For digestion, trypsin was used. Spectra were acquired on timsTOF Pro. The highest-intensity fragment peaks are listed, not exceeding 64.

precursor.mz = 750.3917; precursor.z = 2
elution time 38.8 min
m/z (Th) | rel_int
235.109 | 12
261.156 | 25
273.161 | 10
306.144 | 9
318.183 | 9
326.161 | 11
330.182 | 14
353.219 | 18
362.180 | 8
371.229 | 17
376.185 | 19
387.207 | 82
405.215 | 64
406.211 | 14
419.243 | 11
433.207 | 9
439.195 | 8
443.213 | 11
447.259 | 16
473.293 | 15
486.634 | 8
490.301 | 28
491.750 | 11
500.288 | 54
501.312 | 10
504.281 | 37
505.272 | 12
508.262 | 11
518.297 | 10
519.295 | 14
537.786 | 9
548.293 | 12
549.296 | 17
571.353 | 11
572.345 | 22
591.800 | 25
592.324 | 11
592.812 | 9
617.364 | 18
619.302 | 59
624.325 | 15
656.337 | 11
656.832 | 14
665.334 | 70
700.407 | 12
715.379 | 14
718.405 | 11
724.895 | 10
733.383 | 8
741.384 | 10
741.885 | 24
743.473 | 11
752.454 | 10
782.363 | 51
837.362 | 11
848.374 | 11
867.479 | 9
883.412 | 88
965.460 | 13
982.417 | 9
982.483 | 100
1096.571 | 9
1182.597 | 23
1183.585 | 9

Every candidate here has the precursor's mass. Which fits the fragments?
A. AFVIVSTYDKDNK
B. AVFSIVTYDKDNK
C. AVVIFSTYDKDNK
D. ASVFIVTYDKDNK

AVFSIVTYDKDNK, option B. Matched ions (b and y): 11 for A, 17 for B, 9 for C and 13 for D.

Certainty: 99%
Peak assignments:
int. FS 235.109
y2 261.156
b3 318.183
y3 376.185
b4-H2O 387.207
b4 405.215
y7-H2O^2 433.207
int. VFSI 447.259
a5 490.301
y8^2 491.750
b5-H2O 500.288
y4 504.281
b5 518.297
y9^2 548.293
y10^2 591.800
b6 617.364
y5 619.302
y11-H2O^2 656.337
y11-NH3^2 656.832
y11^2 665.334
b7-H2O 700.407
b7 718.405
prec-H2O^2 741.384
prec-NH3^2 741.885
y6 782.363
y7 883.412
y8-NH3 965.460
y8 982.483
y10 1182.597